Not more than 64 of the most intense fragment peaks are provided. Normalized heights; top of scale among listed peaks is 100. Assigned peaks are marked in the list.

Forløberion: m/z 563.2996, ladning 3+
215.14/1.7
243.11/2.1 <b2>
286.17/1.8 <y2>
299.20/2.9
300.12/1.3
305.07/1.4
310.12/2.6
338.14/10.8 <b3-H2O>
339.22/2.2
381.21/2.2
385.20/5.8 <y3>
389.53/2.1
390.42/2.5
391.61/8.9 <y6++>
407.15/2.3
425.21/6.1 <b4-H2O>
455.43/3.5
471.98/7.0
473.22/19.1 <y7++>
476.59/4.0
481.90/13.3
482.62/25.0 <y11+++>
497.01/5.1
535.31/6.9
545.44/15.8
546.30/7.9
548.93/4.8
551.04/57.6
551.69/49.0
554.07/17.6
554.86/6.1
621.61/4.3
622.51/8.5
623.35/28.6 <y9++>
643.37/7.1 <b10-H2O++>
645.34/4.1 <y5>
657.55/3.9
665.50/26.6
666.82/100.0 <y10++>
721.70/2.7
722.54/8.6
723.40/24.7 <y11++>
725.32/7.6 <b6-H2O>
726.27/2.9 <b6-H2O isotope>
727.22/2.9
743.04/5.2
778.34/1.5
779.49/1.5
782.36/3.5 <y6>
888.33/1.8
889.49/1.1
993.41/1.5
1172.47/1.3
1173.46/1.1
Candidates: {"ELLSNWYHFLVTR[Label:13C(6)15N(4)]": "99%"}
Modifications: a heavy SILAC label on R13; Formula: C74[13C]6H116N16[15N]4O20; Backbone bonds with an ion: 8 of 12; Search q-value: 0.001; Source protein: Nuclear pore complex protein Nup85 (NUP85, Q9BW27); Protein's organism: Homo sapiens; Neutral mass: 1686.877 Da; Residues whose order the peaks leave open: E1-L2, N5-W6, F9-L10, T12-R13

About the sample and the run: The biological source of the sample is Homo sapiens. The study searches for cellular proteins that bind the interferon-induced antiviral protein MX2 in human 293T cells. Tagged MX2, MX1, the MX2 R11-13A mutant, GFP or GFP fused to the MX2 amino-terminal domain, or empty vector were over-expressed in cells labelled by 3-plex SILAC, affinity purified, pooled and compared by binding protein ratios. Conditions of this sample: strain: 293T; material: cell lysate; extract: streptavidin affinity purification. For digestion, trypsin was used. Spectra were acquired on LTQ Orbitrap Velos. The fragment scans are low resolution (about ±0.5 m/z).